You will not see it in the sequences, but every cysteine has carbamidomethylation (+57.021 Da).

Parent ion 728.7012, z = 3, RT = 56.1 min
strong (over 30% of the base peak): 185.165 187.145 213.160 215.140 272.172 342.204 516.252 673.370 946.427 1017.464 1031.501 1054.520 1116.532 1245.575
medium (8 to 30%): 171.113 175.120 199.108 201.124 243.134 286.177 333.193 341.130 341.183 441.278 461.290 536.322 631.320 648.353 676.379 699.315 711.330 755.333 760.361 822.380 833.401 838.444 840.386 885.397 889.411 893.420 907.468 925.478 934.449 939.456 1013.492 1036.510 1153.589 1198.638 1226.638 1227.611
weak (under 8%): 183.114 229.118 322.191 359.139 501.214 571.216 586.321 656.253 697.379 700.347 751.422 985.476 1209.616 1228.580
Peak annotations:
| m/z | ion |
|---|---|
| 333.193 | y2 +WK |
| 461.290 | y3 +K |
| 673.370 | y5 +PD |
| 833.401 | y6 +C |
| 934.449 | y7 +T |
| 1031.501 | y8 +P |
| 516.252 | y8^2 |
| 893.420 | y15^2 |
| 985.476 | y17^2 +AI |
| 215.140 | b2 +TI |
| 286.177 | b3 +A |
| 536.322 | b5 +IH |
| 838.444 | b8 +SQS |
| 925.478 | b9 +S |
| 1054.520 | b10 +E |
| 1153.589 | b11 +V |
| 1013.492 | y8-H2O |
| 907.468 | b9-H2O |
| 1036.510 | b10-H2O |
| 187.145 | a2 |
| 322.191 | int. AIH |
| 341.130 | int. PTC-H2O |
| 341.183 | int. PDK |
| 359.139 | int. PTC |
| 501.214 | int. CPDK |
| 571.216 | int. PTCPD |
| 699.315 | int. PTCPDK |
Putative peptide: TIAIHSQSSEVPTCPDKWK - almost certain
Mods: only the fixed ones | Error: +6.3 ppm | Cleavages seen: 13 of 18 | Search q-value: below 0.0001 | Protein: Collagen IV NC1 domain-containing protein (A0A8R2LTC3) | Residues: 1641-1659 | Precursor neutral mass: 2183.082 Da | Stretches of unproven order: T1-I2, S6-S8, P15-D16, W18-K19
Likely co-fragmented peptide: VIEVAGEEDNLNR/2 at m/z 729.37, with y1 175.120, b2 213.160, b3 342.204, y5 631.320, y6 760.361, y8 946.427, y9 1017.464, y10 1116.532, y11 1245.575

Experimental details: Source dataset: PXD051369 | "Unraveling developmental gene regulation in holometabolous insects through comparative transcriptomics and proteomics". Sampled organism(s): Bombyx mori. The sample: material: whole animal; time: pupa, day 3 post-pupation; stage: pupa. Proteolysis: trypsin. Fragmentation by HCD; spectra measured on Orbitrap Exploris 480.